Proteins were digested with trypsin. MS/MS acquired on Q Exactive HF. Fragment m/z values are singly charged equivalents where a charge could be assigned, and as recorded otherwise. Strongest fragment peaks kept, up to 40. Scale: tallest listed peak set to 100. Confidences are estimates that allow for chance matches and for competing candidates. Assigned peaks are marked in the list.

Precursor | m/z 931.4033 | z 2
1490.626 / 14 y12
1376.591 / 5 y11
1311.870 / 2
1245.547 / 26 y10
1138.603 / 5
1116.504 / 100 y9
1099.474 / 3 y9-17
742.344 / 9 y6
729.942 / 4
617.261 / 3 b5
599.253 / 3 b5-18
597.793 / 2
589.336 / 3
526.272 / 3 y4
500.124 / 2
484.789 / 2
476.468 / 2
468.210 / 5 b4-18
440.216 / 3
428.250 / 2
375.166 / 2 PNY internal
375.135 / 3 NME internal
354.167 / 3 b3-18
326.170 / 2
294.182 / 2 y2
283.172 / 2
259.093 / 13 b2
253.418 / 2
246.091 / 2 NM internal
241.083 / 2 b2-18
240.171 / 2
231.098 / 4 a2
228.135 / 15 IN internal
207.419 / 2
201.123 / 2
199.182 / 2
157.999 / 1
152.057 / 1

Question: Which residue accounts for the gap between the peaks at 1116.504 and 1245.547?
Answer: That is a gap of 129.043, so it matches glutamate (E) (residue mass 129.043).

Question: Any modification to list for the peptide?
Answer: None to report.

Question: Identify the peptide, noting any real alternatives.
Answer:
1. EEINMEPNYSETMFK (99%)

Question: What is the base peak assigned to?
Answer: Ion: y9. m/z: 1116.504. Corresponds to the last 9 residues (PNYSETMFK), charge 1+.

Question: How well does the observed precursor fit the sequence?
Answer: The calculated m/z equals 931.4028; accordingly, the error equals +0.6 ppm.